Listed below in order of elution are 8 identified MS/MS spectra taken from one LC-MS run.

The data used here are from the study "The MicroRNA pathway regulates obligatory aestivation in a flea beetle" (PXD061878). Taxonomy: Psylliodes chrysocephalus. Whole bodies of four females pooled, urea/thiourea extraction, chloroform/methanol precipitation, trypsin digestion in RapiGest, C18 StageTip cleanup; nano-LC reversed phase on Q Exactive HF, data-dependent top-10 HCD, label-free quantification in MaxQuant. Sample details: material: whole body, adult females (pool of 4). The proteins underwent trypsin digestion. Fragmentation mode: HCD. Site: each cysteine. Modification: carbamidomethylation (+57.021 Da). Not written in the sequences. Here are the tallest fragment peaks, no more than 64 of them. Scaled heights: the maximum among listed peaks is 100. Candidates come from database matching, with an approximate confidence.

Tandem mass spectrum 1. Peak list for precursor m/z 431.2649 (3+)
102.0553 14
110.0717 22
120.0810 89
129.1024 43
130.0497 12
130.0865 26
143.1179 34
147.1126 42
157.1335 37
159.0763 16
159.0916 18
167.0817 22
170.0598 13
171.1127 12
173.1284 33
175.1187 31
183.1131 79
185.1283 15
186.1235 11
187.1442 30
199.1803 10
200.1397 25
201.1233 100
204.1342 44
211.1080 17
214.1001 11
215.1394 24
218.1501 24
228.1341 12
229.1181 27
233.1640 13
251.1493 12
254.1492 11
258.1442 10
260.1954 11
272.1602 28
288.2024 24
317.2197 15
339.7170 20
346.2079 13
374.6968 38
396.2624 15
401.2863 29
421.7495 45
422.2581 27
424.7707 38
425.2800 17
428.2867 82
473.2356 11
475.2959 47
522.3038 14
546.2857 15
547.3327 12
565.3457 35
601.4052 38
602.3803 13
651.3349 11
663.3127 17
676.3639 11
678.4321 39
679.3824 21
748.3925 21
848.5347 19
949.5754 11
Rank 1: EVITGILHPIAK picked at isotope +1, very strong
Explained peaks: a1 = 102.0553, immonium H = 110.0717, y1-H2O = 129.1024, y1-NH3 = 130.0865, y1 = 147.1126, y2-H2O = 200.1397, a2 = 201.1233, b2-H2O = 211.1080, y2 = 218.1501, b2 = 229.1181, internal ITG-H2O = 254.1492, internal ITG = 272.1602, y6++ = 339.7170, y7++ = 396.2624, y8++ = 424.7707, y4 = 428.2867, y9++ = 475.2959, y5 = 565.3457, y6 = 678.4321, y8 = 848.5347, y9 = 949.5754

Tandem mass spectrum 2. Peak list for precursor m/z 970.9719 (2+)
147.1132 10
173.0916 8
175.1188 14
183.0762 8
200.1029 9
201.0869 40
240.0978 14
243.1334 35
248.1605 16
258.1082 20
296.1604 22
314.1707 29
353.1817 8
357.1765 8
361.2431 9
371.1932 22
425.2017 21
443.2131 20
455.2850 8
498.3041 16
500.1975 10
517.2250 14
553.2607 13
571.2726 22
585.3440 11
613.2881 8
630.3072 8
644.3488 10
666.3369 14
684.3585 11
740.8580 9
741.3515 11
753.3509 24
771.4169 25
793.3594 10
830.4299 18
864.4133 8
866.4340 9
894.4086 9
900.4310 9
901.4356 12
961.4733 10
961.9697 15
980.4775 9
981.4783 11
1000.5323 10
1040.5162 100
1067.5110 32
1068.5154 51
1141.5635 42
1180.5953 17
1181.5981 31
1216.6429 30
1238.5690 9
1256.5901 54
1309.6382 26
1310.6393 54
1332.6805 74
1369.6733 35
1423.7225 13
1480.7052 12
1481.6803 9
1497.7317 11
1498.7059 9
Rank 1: EALEQLDTPGDWSHLTK picked at isotope +1, very strong
Explained peaks: y1 = 147.1132, a2 = 173.0916, b2-H2O = 183.0762, b2 = 201.0869, internal EQ-H2O = 240.0978, internal LE = 243.1334, y2 = 248.1605, internal EQ = 258.1082, b3-H2O = 296.1604, b3 = 314.1707, internal LEQ-H2O = 353.1817, internal QLD = 357.1765, y3 = 361.2431, internal LEQ = 371.1932, b4-H2O = 425.2017, b4 = 443.2131, y4 = 498.3041, b5-H2O = 553.2607, b5 = 571.2726, b6 = 684.3585, y13-NH3++ = 740.8580, y6 = 771.4169, b8 = 900.4310, b8 13C = 901.4356, precursor-H2O++ = 961.4733, precursor-H2O++ 13C = 961.9697, y9 = 1040.5162, y10 = 1141.5635, y11-H2O = 1238.5690, y11 = 1256.5901, y12 = 1369.6733, y13-NH3 = 1480.7052, y13 = 1497.7317

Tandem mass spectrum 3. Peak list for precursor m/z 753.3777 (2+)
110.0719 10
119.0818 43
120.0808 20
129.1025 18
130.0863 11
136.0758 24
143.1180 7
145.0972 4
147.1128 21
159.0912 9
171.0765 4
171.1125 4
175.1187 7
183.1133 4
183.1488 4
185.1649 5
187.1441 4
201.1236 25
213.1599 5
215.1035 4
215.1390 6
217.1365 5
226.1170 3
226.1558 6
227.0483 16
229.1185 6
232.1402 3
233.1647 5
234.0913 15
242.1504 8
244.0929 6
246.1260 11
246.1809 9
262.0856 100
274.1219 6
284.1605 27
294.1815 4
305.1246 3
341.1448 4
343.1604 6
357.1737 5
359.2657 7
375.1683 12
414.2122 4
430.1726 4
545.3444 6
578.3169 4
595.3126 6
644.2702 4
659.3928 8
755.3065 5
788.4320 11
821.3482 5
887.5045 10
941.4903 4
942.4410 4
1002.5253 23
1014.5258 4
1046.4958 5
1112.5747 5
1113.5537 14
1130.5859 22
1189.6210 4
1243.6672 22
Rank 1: TCIQDVENWLVK picked at isotope +1, very strong
Explained peaks: y1-H2O = 129.1025, y1-NH3 = 130.0863, y1 = 147.1128, immonium W = 159.0912, internal LV-CO = 185.1649, internal VE-CO = 201.1236, internal LV = 213.1599, internal DV = 215.1035, internal VE = 229.1185, a2 = 234.0913, internal IQ = 242.1504, internal QD = 244.0929, internal CI-CO = 246.1260, y2 = 246.1809, b2 = 262.0856, internal CI = 274.1219, internal QDV = 343.1604, internal IQD = 357.1737, y3 = 359.2657, b3 = 375.1683, internal NWL = 414.2122, internal ENW = 430.1726, y4 = 545.3444, y5 = 659.3928, y6 = 788.4320, y7 = 887.5045, y8 = 1002.5253, y9-H2O = 1112.5747, y9-NH3 = 1113.5537, y9 = 1130.5859, y10 = 1243.6672

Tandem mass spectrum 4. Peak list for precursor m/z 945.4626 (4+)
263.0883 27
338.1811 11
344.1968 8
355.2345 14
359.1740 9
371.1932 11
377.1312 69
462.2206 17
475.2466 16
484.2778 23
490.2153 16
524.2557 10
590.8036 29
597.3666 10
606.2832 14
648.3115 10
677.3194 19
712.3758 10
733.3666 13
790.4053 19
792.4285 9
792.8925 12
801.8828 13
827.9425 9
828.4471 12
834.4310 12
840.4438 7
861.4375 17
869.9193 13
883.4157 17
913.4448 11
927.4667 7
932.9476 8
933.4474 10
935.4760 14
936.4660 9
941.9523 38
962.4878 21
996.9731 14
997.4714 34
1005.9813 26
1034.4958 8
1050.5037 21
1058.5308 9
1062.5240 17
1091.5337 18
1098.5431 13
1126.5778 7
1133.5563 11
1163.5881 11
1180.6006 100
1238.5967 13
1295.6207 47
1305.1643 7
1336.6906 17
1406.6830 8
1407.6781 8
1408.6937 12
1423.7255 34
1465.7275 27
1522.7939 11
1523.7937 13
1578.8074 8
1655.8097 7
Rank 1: MMNLPYLASLHASSVTCSQYVSGVPEELWEHLK picked at isotope +2, strong
Explained peaks: b2 = 263.0883, internal SLH = 338.1811, internal MNL = 359.1740, b3 = 377.1312, a4 = 462.2206, y12+++ = 475.2466, b4 = 490.2153, y9++ = 590.8036, y5 = 712.3758, y14-H2O++ = 834.4310, y9 = 1180.6006, y11 = 1336.6906, y12-NH3 = 1406.6830, y12-NH3 13C = 1407.6781, y12 = 1423.7255, y13 = 1522.7939, y13 13C = 1523.7937

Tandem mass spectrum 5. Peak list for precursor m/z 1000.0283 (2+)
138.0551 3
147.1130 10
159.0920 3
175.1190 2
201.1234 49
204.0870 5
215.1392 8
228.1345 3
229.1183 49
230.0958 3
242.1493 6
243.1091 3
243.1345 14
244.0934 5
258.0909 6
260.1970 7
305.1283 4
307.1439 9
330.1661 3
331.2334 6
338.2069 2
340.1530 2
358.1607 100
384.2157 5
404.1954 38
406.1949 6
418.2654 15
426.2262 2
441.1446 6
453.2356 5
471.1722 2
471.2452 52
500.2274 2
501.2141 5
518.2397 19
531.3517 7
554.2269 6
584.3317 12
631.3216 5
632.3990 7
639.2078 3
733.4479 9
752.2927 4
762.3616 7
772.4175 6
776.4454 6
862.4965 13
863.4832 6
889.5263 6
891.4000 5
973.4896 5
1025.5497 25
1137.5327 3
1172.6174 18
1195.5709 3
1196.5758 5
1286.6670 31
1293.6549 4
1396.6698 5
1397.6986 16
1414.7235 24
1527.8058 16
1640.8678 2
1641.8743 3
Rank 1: DIELLQNFYETTLSALK picked at isotope +1, very strong
Explained peaks: y1 = 147.1130, a2 = 201.1234, internal TL = 215.1392, b2 = 229.1183, internal LQ = 242.1493, internal QN = 243.1091, internal IE = 243.1345, y2 = 260.1970, a3 = 330.1661, y3 = 331.2334, b3-H2O = 340.1530, b3 = 358.1607, y4 = 418.2654, b4-H2O = 453.2356, b4 = 471.2452, y5 = 531.3517, internal NFYE = 554.2269, b5 = 584.3317, y6 = 632.3990, y7 = 733.4479, y8 = 862.4965, b8 = 973.4896, y9 = 1025.5497, y10 = 1172.6174, y11 = 1286.6670, y12-NH3 = 1397.6986, y12 = 1414.7235, y13 = 1527.8058

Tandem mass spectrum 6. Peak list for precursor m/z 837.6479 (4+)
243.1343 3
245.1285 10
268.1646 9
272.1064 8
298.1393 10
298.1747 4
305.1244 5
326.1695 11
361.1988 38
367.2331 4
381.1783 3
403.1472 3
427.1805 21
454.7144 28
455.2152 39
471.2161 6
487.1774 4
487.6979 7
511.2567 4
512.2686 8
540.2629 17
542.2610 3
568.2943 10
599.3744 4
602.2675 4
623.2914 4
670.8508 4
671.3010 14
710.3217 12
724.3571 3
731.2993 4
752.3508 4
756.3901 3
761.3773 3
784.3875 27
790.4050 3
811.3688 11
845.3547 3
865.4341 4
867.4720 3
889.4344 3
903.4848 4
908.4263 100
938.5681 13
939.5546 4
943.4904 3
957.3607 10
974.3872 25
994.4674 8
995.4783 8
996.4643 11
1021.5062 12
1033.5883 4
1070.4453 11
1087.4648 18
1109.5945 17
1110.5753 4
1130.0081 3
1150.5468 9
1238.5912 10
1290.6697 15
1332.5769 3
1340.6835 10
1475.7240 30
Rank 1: MDLQNENEIPFPEAEIPDIELPTSFDWR picked at isotope +2, strong
Explained peaks: internal EI = 243.1343, internal PF = 245.1285, internal PEA = 298.1393, internal IPD = 326.1695, y2 = 361.1988, internal PEAE = 427.1805, y7++ = 454.7144, internal EIPD = 455.2152, internal DLQN = 471.2161, internal NENE = 487.1774, y8++ = 511.2567, internal PEAEI = 540.2629, internal PFPEA = 542.2610, internal PDIEL = 568.2943, y4 = 623.2914, internal PFPEAE = 671.3010, y5 = 710.3217, b6 = 731.2993, y6 = 811.3688, y7 = 908.4263, b8-NH3 = 957.3607, b8 = 974.3872, y8 = 1021.5062, b9-NH3 = 1070.4453, b9 = 1087.4648, y9 = 1150.5468, y12 = 1475.7240

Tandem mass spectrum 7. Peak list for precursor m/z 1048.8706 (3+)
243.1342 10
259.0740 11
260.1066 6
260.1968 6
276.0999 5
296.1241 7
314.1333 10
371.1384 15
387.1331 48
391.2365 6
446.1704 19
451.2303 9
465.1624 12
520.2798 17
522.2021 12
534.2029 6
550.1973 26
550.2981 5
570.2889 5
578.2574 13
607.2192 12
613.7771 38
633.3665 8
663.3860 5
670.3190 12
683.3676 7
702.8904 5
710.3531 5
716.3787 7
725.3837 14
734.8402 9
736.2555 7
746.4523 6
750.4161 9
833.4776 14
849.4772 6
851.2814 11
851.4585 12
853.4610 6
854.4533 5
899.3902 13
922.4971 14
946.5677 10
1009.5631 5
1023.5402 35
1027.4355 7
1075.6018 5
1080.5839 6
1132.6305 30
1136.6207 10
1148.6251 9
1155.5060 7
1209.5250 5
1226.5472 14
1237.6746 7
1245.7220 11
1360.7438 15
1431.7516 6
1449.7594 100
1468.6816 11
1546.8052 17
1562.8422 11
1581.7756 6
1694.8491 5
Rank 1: VCGEPENIQQALELLPDTLTATSLVFER picked at isotope +1, very strong
Explained peaks: internal LE = 243.1342, b2 = 260.1066, internal PDT-H2O = 296.1241, internal PDT = 314.1333, b4 = 446.1704, y3 = 451.2303, y4 = 550.2981, y5 = 663.3860, y13-H2O++ = 716.3787, y13++ = 725.3837, y6 = 750.4161, y7 = 851.4585, b8 = 899.3902, y8 = 922.4971, y9 = 1023.5402, b9 = 1027.4355, y10 = 1136.6207, b10 = 1155.5060, b11-NH3 = 1209.5250, b11 = 1226.5472, y11 = 1237.6746, y13-H2O = 1431.7516, y13 = 1449.7594, b13 = 1468.6816, y14 = 1562.8422, b14 = 1581.7756, b15 = 1694.8491

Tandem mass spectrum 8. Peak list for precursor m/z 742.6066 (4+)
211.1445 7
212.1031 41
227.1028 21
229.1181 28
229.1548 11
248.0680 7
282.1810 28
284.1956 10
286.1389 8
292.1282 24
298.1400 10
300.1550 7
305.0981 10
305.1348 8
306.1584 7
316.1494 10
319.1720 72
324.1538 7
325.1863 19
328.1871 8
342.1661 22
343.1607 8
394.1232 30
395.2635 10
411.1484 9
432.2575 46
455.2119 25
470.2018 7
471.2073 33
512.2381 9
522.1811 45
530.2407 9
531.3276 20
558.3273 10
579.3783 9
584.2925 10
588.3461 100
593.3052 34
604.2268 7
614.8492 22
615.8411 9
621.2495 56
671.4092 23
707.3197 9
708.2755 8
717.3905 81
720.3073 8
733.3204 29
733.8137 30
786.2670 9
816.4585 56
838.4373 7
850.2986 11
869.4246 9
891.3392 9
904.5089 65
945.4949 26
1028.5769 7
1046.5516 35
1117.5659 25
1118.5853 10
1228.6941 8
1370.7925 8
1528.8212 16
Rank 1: DDYQVSCPELDSLVDLATEVEGVLGSR picked at isotope +1, very strong
Explained peaks: internal PE = 227.1028, internal LD = 229.1181, internal SC = 248.0680, internal VEG = 286.1389, internal YQ = 292.1282, internal LDS-H2O = 298.1400, internal DLA = 300.1550, internal LDS = 316.1494, y3 = 319.1720, internal LVD = 328.1871, b3 = 394.1232, y4 = 432.2575, internal PELD = 455.2119, b4 = 522.1811, y5 = 531.3276, y6 = 588.3461, b5-NH3 = 604.2268, y12++ = 615.8411, b5 = 621.2495, b6 = 708.2755, y7 = 717.3905, y8 = 816.4585, b7-H2O = 850.2986, y9 = 945.4949, y10 = 1046.5516, y11 = 1117.5659